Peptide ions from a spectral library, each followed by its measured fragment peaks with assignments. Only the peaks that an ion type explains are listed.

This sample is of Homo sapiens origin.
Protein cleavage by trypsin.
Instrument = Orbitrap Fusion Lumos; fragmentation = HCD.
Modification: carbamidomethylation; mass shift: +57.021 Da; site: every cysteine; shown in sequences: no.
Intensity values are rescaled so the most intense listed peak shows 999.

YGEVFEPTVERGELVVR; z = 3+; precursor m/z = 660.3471
120.0806	26	immonium F
136.0755	289	immonium Y
175.1186	55	y1
183.1125	22	internal TV-H2O
187.0711	32	internal GE
193.0968	53	a2
201.1230	32	internal TV
219.1490	10	internal VF-CO
221.0917	224	b2
229.1180	29	internal EV
247.1437	14	internal VF
249.1232	12	internal FE-CO
257.1606	12	y2-NH3
277.1180	28	internal FE
286.1394	53	internal GEV
322.1395	36	a3
350.1343	307	b3
376.1862	11	internal EVF
414.7558	28	y7 2+
421.2077	52	a4
449.2027	49	b4
486.3397	26	y4
579.3347	12	y10 2+
618.8547	13	y11-H2O 2+
619.3492	39	y11-NH3 2+
627.8611	551	y11 2+
672.4025	16	y6
683.3770	37	y12-H2O 2+
692.3823	253	y12 2+
756.9110	11	y13-H2O 2+
757.4063	14	y13-NH3 2+
765.9160	999	y13 2+
806.9447	10	y14-NH3 2+
815.4503	438	y14 2+
870.9668	20	y15-H2O 2+
879.9713	170	y15 2+
899.4773	26	y16-H2O 2+
908.4820	388	y16 2+
940.5181	13	y8-NH3
1237.6876	23	y11-NH3
Posterior probability: 99%

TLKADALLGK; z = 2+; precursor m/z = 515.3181
129.1020	860	y1-H2O
130.0860	66	y1-NH3
147.1125	150	y1
159.0760	47	internal AD-CO
186.1233	74	y2-H2O
187.0710	99	internal AD
187.1074	46	y2-NH3
187.1437	959	a2
200.1391	57	internal KA
204.1339	365	y2
215.1386	214	b2
242.1859	70	internal LK
317.2178	160	y3
371.1919	85	internal ADAL
399.7389	229	y8-NH3 2+
408.2522	909	y8 2+
414.2701	69	b4
464.7940	168	y9 2+
501.3388	121	y5
506.3116	84	prec-H2O 2+
529.2975	58	b5
600.3287	78	b6
616.3674	237	y6
669.3925	82	y7-H2O
687.4023	923	y7
713.4177	135	b7
815.4966	999	y8
826.5005	75	b8
Posterior probability: 99%

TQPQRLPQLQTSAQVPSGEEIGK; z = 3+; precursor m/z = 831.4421
147.1122	54	y1
212.1018	45	b2-H2O
226.1177	52	internal QP
230.1128	315	b2
317.2176	67	y3
382.2194	44	internal PQR
500.1971	80	internal PSGEE
531.8055	62	b9 2+
611.3250	49	b5
613.2812	57	internal PSGEEI
680.8680	44	b12-H2O 2+
719.3556	45	y7
720.4139	52	internal PQRLPQ
724.4075	181	b6
816.4080	999	y8
838.9572	45	b15 2+
915.4757	191	y9
1026.5077	92	y10-NH3
1043.5338	94	y10
1062.6029	161	b9
1114.5726	102	y11
1123.5988	111	y21-NH3 2+
1132.1028	485	y21 2+
1190.6613	62	b10
1201.6027	114	y12
1302.6515	114	y13
1303.6519	125	y13 13C
1449.7810	49	b13
Posterior probability: 99%